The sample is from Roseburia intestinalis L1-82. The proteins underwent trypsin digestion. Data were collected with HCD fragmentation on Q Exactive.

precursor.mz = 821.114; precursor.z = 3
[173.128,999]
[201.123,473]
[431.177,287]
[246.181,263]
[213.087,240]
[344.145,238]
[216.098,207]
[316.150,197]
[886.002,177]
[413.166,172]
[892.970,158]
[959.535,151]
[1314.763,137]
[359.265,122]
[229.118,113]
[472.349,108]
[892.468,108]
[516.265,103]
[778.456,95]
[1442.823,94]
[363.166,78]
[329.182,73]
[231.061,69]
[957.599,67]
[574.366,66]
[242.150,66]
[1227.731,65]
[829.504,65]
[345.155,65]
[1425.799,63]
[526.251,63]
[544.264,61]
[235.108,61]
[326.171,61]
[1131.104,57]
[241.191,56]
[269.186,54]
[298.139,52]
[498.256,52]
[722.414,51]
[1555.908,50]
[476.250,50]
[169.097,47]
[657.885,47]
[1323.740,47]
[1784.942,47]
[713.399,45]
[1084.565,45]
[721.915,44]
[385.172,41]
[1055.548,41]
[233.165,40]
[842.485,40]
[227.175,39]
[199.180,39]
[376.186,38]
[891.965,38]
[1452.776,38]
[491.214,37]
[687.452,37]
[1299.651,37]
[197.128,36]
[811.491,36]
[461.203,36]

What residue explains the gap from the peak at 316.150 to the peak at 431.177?
Measured gap 115.027 versus residue mass 115.027: a match to aspartate (D).

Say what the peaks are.
246.181 (y2 +VK); 359.265 (y3 +I); 472.349 (y4 +I); 829.504 (y7 +ELD); 957.599 (y8 +K); 1227.731 (y11 +GNV); 1314.763 (y12 +S); 657.885 (y12^2); 1442.823 (y13 +Q); 721.915 (y13^2); 1555.908 (y14 +I); 778.456 (y14^2); 842.485 (y15^2 +Q); 886.002 (y16^2 +S); 959.535 (y17^2 +F); 1131.104 (y20^2 +DDL); 201.123 (b2 +SL); 316.150 (b3 +D); 431.177 (b4 +D); 544.264 (b5 +L); 811.491 (y7-18); 1425.799 (y13-17); 713.399 (y13-17^2); 298.139 (b3-18); 413.166 (b4-18); 526.251 (b5-18); 173.128 (a2); 516.265 (a5); 199.180 (int(II-28)); 216.098 (int(SQ)); 227.175 (int(II)); 229.118 (int(LD)); 231.061 (int(DD)); 235.108 (int(FS)); 242.150 (int(QI)); 329.182 (int(SQI)); 344.145 (int(LDD)); 345.155 (int(FSQ-18)); 363.166 (int(FSQ)); 376.186 (int(DLF)); 476.250 (int(LFSQ)); 491.214 (int(DDLF)); 722.414 (y13^2 13C)

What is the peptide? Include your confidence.
SLDDLFSQIQSGNVKELDIIVK - 0.99